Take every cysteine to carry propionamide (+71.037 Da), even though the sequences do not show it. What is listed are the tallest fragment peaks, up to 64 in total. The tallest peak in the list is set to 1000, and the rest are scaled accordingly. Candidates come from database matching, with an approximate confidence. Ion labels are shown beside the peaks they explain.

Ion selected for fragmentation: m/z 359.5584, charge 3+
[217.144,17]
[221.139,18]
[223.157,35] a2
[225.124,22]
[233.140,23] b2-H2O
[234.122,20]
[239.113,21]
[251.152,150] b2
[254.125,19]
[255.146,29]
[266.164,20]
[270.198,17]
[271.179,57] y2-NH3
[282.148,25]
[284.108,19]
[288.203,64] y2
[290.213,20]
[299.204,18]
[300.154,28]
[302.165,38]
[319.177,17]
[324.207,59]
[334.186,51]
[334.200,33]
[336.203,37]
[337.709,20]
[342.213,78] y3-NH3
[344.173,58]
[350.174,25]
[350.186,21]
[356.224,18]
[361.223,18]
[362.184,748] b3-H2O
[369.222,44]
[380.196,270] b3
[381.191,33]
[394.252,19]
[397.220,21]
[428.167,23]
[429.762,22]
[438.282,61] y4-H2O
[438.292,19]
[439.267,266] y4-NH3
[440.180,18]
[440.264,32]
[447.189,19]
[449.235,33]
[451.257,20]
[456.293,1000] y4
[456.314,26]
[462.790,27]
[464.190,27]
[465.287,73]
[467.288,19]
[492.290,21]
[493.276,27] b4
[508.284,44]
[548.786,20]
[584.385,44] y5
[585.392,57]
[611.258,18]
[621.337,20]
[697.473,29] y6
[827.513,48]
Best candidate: HLEIKPAIR (99%)
Chemical formula: C49H85N15O12
Monoisotopic mass: 1075.6502 Da
Precursor mass error: +2.9 ppm
Intensity explained: 67%
Backbone bonds with an ion: 5 of 8
Observed mass: 1075.653 Da
Order taken from the database: H1-L2, P6-A7, I8-R9

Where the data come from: The material is from Homo sapiens. Sample conditions: material: cerebral cortex; clinical group: chronic traumatic encephalopathy; extract: sarkosyl-insoluble fraction. Proteins were cut into peptides with trypsin. What were the spectra measured on? timsTOF Pro.